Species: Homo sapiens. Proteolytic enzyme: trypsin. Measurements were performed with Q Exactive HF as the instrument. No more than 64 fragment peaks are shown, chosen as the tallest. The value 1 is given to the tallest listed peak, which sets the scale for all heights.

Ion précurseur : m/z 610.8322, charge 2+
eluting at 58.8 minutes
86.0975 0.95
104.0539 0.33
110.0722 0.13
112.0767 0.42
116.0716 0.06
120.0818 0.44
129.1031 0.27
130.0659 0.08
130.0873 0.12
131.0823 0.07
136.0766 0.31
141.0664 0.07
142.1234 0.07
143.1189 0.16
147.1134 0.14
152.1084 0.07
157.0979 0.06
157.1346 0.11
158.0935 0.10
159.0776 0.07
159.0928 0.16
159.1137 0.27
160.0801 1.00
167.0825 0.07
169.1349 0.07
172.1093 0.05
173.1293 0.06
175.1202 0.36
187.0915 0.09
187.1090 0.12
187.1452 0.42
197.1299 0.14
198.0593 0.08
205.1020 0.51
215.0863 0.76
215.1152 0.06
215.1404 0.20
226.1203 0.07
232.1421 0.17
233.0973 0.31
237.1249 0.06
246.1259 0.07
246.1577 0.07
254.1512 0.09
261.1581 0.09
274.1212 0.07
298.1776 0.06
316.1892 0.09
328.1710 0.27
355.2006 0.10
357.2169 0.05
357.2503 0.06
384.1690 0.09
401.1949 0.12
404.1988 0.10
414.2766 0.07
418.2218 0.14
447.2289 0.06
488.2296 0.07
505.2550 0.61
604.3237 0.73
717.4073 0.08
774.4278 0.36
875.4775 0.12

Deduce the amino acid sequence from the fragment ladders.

Precursor m/z 610.8322, charge 2+, neutral mass 1219.650 Da.

y series, reading in from the C-terminus, initial value water plus a proton (19.018):
y1 175.1202: +156.1024 = R
y2 232.1421: +57.0219 = G
y3 418.2218: +186.0797 = W
y4 505.2550: +87.0332 = S
y5 604.3237: +99.0687 = V
y6 717.4073: +113.0836 = L/I
y7 774.4278: +57.0205 = G
y8 875.4775: +101.0497 = T
What is left from the last y ion to MH+: 345.18 = an unassigned stretch

The b ladder begins at 1.007 (a proton) and is read from the N-terminus:
b2 233.0973: +232.0900 = a gap that could be M + T
b4 447.2289: +214.1316 = a gap that could be L/I + T

Across the two ladders, b 233.0973 to the complement of y 875.4775: 113.09 = L/I

Putting the steps together: [232.0900 Da]LTGLVSWGR. This is not a full sequence. L stands for leucine or isoleucine, which have the same mass.

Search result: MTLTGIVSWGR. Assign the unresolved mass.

MT weighs 232.088, for the gap of 232.0900.
Total: 1219.638 Da calculated, 1219.650 Da from the precursor.

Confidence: 0.99
Fragment ions: immonium L/I = 86.0975; immonium M = 104.0539; TG-CO internal = 131.0823; TG-H2O internal = 141.0664; y1-NH3 = 158.0935; TG internal = 159.0776; immonium W = 159.0928; VS-CO internal = 159.1137; y1 = 175.1202; VS internal = 187.1090; TL-CO internal = 187.1452; TL-H2O internal = 197.1299; a2 = 205.1020; b2-H2O = 215.0863; y2-NH3 = 215.1152; TL internal = 215.1404; y2 = 232.1421; b2 = 233.0973; SW-CO internal = 246.1259; SW internal = 274.1212; TLT-H2O internal = 298.1776; TLT internal = 316.1892; b3-H2O = 328.1710; GIVS internal = 357.2169; y3-NH3 = 401.1949; y3 = 418.2218; b4 = 447.2289; y4-NH3 = 488.2296; y4 = 505.2550; y5 = 604.3237; y6 = 717.4073; y7 = 774.4278; y8 = 875.4775